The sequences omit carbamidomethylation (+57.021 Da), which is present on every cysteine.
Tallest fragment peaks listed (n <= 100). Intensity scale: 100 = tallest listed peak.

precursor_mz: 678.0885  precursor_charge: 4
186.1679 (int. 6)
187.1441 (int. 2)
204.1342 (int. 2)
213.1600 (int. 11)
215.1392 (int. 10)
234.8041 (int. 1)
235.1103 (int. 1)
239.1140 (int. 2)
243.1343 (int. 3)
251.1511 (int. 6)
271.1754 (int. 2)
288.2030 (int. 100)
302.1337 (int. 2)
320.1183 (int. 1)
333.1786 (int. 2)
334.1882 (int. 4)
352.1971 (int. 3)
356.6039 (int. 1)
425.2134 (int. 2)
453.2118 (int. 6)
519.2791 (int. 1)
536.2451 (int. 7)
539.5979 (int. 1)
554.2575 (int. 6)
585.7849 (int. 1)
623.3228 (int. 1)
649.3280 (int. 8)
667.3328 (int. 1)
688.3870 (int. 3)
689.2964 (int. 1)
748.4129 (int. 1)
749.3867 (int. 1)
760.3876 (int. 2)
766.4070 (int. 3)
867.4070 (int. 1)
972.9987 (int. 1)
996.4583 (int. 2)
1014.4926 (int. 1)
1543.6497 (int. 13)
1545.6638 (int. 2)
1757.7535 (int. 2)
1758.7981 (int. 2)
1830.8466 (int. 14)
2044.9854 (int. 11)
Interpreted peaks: {"288.2030": "y2 +IR", "688.3870": "y5 +RED", "867.4070": "y13 2+", "1830.8466": "y14 +P", "2044.9854": "y16 +TL", "213.1600": "b2 +LV", "333.1786": "b6 2+", "766.4070": "b7 +T", "271.1754": "y2-NH3", "1014.4926": "y16-NH3 2+", "748.4129": "b7-H2O", "187.1441": "int(TL-CO)", "215.1392": "int(TL)", "239.1140": "int(HT)", "251.1511": "int(IH)", "302.1337": "int(VSD)", "334.1882": "int(IHT-H2O)", "352.1971": "int(IHT)", "453.2118": "int(SDIH)"}
Best match: LVSDIHTLPTQSQWHYDREDIR, probability 90%
Mods: none; Calculated monoisotopic mass: 2708.3307 Da; Intensity explained: 72%; Backbone bonds with an ion: 7 of 21; Organism: Verticillium dahliae; Observed mass: 2708.325 Da; Order taken from the database: L1-V2, S3-H6, T10-D17, R18-D20, I21-R22

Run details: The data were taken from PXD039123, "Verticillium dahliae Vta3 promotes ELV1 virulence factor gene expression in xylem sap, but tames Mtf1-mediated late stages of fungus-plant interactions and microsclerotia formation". The analysed material came from Verticillium dahliae JR2. Sample conditions: strain: JR2; material: mycelium; medium: potato dextrose medium; time: 5 days growth; extract: GFP-Trap pull-down eluate. Proteins were subjected to digestion with trypsin. Note that the instrument was Q Exactive HF. Note that fragments of known charge are reported as if singly charged.